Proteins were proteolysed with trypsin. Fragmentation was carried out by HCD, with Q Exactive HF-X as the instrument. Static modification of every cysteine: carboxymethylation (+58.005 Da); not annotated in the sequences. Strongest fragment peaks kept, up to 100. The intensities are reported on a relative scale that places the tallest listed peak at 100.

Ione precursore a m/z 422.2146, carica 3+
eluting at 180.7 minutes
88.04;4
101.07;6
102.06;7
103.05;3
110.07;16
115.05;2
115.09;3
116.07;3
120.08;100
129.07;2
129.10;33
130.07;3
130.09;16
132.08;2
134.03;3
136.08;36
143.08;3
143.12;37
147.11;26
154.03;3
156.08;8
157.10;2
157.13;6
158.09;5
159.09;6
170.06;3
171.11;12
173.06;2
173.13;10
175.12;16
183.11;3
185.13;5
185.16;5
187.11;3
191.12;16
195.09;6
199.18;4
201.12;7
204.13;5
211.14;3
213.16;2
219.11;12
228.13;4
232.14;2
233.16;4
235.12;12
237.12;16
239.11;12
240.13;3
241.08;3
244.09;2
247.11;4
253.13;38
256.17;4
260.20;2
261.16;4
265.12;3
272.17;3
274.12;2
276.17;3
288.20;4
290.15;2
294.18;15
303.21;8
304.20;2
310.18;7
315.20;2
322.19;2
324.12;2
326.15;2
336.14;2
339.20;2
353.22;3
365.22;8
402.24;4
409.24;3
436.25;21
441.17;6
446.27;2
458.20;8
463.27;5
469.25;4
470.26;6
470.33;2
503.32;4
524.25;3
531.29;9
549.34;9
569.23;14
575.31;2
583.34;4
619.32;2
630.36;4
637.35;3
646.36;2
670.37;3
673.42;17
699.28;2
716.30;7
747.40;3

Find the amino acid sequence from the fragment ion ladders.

Precursor at m/z 422.2146 and 3+, hence neutral mass 1263.622 Da.

y series (read from the C-terminus; start 19.018, water plus a proton):
y1 147.11: +128.09 = K
y2 294.18: +147.07 = F
y3 365.22: +71.04 = A
y4 436.25: +71.03 = A
y5 549.34: +113.09 = L/I
Step from the last y ion to MH+: 715.29 = unidentified residues

Series: b; read from: N-terminus; start: a proton (1.007):
b2 239.11: +238.10 = perhaps H + T (order unknown)
b3 326.15: +87.04 = S
b4 441.17: +115.02 = D
b5 569.23: +128.06 = Q
b6 716.30: +147.07 = F

Result: (238.10 Da)SDQFLAAFK, incomplete where a mass is shown. Any L could be I.

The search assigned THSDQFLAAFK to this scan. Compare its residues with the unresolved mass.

238.10: TH, 238.107 by calculation
Calculated mass 1263.625 Da; observed 1263.622 Da.

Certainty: 99%
Fragment matches: 147.11 is y1, 294.18 is y2, 365.22 is y3, 183.11 is y3²⁺, 436.25 is y4, 549.34 is y5, 239.11 is b2, 326.15 is b3, 441.17 is b4, 569.23 is b5, 716.30 is b6, 129.10 is y1-H2O, 130.09 is y1-NH3, 276.17 is y2-H2O, 699.28 is b6-NH3, 256.17 is LAA internal, 290.15 is AAF internal, 88.04 is imm(D), 101.07 is imm(Q), 110.07 is imm(H), 120.08 is imm(F)